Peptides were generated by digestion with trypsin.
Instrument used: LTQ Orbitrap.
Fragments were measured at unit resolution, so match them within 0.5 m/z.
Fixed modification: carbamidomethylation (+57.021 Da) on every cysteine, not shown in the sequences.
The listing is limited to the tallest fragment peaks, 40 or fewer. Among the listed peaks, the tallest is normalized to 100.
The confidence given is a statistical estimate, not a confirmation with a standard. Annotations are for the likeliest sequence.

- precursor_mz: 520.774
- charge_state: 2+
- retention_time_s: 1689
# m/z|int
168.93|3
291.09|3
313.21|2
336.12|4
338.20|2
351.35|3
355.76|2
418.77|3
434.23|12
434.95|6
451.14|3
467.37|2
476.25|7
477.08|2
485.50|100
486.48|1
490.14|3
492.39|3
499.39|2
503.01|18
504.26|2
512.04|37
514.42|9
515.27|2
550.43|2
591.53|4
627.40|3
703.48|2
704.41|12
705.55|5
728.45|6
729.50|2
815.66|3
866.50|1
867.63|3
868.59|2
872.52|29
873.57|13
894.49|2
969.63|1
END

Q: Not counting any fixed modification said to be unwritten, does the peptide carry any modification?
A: No, there is none to report.

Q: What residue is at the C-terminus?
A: K, that is, lysine.

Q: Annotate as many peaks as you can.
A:
mz,ion
351.35,y3+ +GFK
514.42,y4+ +Y
627.40,y5+ +L
728.45,y6+ +T
815.66,y7+ +S
872.52,y8+ +G
485.50,y9++ +P
313.21,b4+
894.49,b9+
512.04,precursor-H2O++
515.27,y4+ iso1
873.57,y8+ iso1

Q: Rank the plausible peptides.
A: APGSTLYGFK
Probability: 0.99

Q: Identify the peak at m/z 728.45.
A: Peak m/z 728.45 -> y6+: the last 6 residues (TLYGFK), charge 1+.

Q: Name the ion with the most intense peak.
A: The ion at m/z 485.50 is y9++, corresponding to the last 9 residues (PGSTLYGFK), charge 2+.

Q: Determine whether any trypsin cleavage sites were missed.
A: No, none.

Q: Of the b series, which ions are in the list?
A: b4 and b9.